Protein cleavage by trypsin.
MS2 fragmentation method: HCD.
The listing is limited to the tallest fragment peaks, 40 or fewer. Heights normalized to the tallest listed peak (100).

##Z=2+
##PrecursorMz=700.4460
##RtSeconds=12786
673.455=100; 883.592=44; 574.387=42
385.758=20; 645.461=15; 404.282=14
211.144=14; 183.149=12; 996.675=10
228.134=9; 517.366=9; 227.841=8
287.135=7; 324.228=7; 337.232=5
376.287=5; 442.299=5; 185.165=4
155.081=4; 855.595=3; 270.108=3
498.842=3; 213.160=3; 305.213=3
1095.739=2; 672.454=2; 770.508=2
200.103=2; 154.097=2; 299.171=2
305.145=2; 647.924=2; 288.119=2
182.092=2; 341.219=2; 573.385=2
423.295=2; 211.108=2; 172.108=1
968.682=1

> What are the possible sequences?
(tmtpro)-VLGVPIIVQAS (confidence 99%)

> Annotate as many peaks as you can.
172.108 QA-CO internal
183.149 PI-CO internal
185.165 IV-CO internal
200.103 QA internal
211.144 PI internal
213.160 IV internal
228.134 VQ internal
287.135 y3-H2O+
288.119 y3-NH3+
299.171 VQA internal
305.145 y3+
305.213 cleaved tag
324.228 PII internal
341.219 IVQ internal
376.287 a1+
404.282 b1+
423.295 VPII internal
517.366 b2+
574.387 b3+
645.461 a4+
673.455 b4+
770.508 b5+
855.595 a6+
883.592 b6+
968.682 a7+
996.675 b7+
1095.739 b8+